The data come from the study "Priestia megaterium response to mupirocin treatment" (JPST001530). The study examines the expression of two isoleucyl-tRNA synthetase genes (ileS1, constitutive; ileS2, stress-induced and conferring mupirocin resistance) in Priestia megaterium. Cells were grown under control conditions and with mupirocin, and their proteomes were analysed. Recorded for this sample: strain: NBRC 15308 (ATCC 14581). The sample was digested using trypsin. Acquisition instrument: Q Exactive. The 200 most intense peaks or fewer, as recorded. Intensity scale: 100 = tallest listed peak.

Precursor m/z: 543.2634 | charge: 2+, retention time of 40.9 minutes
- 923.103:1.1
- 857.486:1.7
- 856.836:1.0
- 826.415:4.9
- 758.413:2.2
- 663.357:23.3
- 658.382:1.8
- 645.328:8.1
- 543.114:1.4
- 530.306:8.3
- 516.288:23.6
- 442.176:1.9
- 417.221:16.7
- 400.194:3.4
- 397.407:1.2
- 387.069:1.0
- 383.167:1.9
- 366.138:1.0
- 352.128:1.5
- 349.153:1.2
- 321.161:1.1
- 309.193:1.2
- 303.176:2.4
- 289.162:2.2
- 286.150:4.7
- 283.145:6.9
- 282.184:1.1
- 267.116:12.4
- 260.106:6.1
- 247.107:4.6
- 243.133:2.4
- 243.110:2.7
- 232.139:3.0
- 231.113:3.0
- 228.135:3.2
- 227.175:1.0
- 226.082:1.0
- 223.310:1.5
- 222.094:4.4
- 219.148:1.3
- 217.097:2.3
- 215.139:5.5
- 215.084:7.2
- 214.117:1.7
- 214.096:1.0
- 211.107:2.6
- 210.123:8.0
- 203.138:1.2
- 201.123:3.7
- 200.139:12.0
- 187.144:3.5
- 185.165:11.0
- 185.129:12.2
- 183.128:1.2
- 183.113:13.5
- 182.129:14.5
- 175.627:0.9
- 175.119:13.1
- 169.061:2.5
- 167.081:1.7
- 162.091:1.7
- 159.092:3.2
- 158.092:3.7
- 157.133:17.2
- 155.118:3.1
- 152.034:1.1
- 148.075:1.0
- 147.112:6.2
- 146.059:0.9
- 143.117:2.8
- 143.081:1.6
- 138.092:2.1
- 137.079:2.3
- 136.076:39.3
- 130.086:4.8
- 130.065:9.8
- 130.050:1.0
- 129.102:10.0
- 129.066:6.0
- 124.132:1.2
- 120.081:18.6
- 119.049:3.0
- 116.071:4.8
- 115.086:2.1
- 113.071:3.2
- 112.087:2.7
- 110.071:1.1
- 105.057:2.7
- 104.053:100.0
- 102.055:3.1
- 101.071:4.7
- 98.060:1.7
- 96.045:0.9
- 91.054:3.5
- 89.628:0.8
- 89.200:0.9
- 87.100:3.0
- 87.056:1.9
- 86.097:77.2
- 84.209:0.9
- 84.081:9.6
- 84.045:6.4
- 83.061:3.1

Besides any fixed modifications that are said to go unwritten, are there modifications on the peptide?
Modifications to report: none.

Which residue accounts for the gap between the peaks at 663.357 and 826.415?
Gap: 163.058 | Match: tyrosine (Y) | Residue mass: 163.063

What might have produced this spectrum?
1. AGMYFVNQR, 99%

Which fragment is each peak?
84.045 is immonium Q-NH3, 87.056 is immonium N, 101.071 is a2, 104.053 is immonium M, 105.057 is immonium M 13C, 112.087 is immonium R-NH3, 120.081 is immonium F, 129.066 is b2, 136.076 is immonium Y, 137.079 is immonium Y 13C, 158.092 is y1-NH3, 175.119 is y1, 214.117 is VN internal, 243.110 is NQ internal, 260.106 is b3, 286.150 is y2-NH3, 303.176 is y2, 400.194 is y3-NH3, 417.221 is y3, 442.176 is MYF internal, 516.288 is y4, 663.357 is y5, 826.415 is y6